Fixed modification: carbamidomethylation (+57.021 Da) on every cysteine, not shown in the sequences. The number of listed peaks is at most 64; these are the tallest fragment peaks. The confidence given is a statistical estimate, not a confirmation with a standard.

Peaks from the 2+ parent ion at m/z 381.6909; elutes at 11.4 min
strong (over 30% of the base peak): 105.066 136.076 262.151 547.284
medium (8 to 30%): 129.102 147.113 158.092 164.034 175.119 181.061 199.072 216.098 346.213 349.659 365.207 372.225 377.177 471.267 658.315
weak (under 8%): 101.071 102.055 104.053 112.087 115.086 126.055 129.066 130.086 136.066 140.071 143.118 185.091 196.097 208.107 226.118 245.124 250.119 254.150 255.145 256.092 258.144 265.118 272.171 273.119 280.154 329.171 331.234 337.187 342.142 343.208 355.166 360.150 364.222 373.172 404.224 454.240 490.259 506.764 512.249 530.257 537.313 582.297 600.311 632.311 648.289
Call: SQGLDSR
Chance of being right: 95%
Modifications: none; Monoisotopic mass: 761.3668 Da; Mass error: +0.6 ppm; Intensity explained: 52%; Bond coverage: 5 of 6; Protein match: Cytoskeleton-associated protein 4 (CKAP4, Q07065); Position in protein: 406-412; Neutral mass: 761.367 Da
Peaks accounted for:
262.151	y2
547.284	y5
658.315	y6-NH3
216.098	b2
175.119	y1
377.177	y3
158.092	y1-NH3
199.072	b2-NH3
329.171	y6-H2O++
490.259	y4
360.150	y3-NH3
273.119	b3
245.124	a3
112.087	R-NH3 immonium
373.172	GLDS internal
530.257	y5-NH3
101.071	Q immonium
256.092	b3-NH3

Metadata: The sample was taken from Homo sapiens. Recorded for this sample: material: cell lysate; extract: anti-vimentin immunoprecipitation. The peptides come from proteins digested with trypsin. Precursors were fragmented using HCD; instrument: Q Exactive HF.